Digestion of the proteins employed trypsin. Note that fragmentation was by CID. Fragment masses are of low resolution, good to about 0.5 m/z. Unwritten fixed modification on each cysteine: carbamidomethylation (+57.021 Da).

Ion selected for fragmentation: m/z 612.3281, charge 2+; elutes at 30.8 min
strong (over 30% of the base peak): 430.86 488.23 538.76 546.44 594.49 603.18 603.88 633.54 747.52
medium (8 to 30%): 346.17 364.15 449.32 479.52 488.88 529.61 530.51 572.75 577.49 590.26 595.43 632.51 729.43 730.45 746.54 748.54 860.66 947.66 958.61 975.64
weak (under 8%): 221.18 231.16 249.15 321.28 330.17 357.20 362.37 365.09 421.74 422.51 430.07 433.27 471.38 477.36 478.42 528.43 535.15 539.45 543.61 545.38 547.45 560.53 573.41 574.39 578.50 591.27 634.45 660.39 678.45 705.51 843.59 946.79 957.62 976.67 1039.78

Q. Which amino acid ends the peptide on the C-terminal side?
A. It is arginine (R).

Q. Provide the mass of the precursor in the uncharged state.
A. Evaluating 2 × (m/z − 1.00728) gives 1222.642 Da.

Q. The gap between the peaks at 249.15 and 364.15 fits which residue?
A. The two peaks differ by 115.00; this matches aspartate (D), residue mass 115.03.

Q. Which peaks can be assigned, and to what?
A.
- 221.18: a2
- 231.16: b2-H2O
- 249.15: b2
- 321.28: y2
- 346.17: b3-H2O
- 364.15: b3
- 365.09: b3 iso1
- 430.86: y7²⁺
- 449.32: y3 or a4
- 477.36: b4
- 479.52: y8-H2O²⁺
- 488.23: y8²⁺
- 528.43: y4-H2O
- 538.76: y9²⁺
- 546.44: y4
- 547.45: y4 iso1
- 573.41: b5-H2O
- 603.18: precursor-H2O²⁺
- 633.54: y5
- 634.45: y5 iso1
- 660.39: b6-H2O
- 678.45: b6
- 729.43: y6-H2O
- 730.45: y6-NH3
- 747.52: y6
- 748.54: y6 iso1
- 843.59: y7-NH3
- 860.66: y7
- 957.62: y8-H2O
- 958.61: y8-NH3
- 975.64: y8
- 976.67: y8 iso1
- 1039.78: b9

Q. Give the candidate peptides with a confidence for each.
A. FTDLNSPQK(+8)R(+10) (confidence 0.99)

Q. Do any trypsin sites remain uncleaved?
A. None present.

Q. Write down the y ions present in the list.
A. y2, y4, y5, y6, y7, y8 and y9.

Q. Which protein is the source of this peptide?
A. Small ribosomal subunit protein uS12 (rpsL, A6QEJ7), residues 35 to 44.

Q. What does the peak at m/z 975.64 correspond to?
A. The peak at m/z 975.64 belongs to y8, i.e. the last 8 residues (DLNSPQKR), charge 1+.